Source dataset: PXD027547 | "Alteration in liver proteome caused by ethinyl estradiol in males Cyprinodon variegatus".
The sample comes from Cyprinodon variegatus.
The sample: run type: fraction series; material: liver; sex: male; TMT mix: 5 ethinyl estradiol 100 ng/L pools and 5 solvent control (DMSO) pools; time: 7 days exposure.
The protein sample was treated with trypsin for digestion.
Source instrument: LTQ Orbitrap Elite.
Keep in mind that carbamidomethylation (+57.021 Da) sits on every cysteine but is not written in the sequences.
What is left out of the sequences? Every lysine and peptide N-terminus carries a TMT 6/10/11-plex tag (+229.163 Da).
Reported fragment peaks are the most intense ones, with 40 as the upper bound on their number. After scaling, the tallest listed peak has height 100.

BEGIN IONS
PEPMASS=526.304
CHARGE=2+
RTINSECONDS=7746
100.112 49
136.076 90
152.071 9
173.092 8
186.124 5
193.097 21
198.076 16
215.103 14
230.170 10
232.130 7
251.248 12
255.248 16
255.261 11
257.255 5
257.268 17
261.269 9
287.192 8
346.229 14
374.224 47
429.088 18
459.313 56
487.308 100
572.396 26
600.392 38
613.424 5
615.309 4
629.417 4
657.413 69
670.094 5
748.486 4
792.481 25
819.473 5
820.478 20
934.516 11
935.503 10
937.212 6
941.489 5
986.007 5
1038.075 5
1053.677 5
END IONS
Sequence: GSLIGYNV
How sure: 99%
Modifications: only the fixed ones; Formula: C45[13C]4H79N10[15N]O14; Calculated mass: 1050.5913 Da; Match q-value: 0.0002; Organism: Cyprinodon variegatus; Observed mass: 1050.593 Da; Stretches of unproven order: none
Fragment assignments: 232.130 = y2; 287.192 = b1; 374.224 = b2; 487.308 = b3; 600.392 = b4; 657.413 = b5; 820.478 = b6; 934.516 = b7; 215.103 = y2-NH3; 346.229 = a2; 459.313 = a3; 572.396 = a4; 629.417 = a5; 792.481 = a6; 136.076 = immonium Y; 230.170 = whole tag